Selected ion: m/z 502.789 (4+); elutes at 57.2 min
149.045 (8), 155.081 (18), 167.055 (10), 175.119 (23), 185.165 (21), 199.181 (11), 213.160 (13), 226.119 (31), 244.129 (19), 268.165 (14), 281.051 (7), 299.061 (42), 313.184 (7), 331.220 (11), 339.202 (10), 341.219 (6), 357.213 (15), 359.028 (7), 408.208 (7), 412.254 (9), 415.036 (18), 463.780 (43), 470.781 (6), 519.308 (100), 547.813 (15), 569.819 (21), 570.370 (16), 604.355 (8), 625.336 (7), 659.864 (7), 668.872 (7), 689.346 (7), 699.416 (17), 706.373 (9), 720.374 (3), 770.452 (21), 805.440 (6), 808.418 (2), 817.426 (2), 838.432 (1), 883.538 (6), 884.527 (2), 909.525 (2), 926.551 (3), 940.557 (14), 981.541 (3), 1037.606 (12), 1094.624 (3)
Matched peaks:
463.780: y8++
175.119: y1
185.165: a2
569.819: y10++
357.213: internal LKD
213.160: b2
331.220: y2
412.254: b4
659.864: y12-H2O++
668.872: y12++
341.219: b3
926.551: y8
909.525: y8-NH3
Candidate peptides:
- LVQAIFPTPDPAALKDRR, probable, 90%
Modified residues: none | Chemical formula: C91H150N26O25 | Calculated monoisotopic mass: 2007.1265 Da | Matched intensity: 28% | Bonds covered: 8 of 17

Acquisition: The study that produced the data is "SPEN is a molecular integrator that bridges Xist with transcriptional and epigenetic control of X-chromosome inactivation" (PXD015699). Sample species: Mus musculus. Experimental condition: material: nuclear extract; extract: GFP-trap immunoprecipitate. Proteins were digested with trypsin. Setup: Q Exactive HF-X, HCD.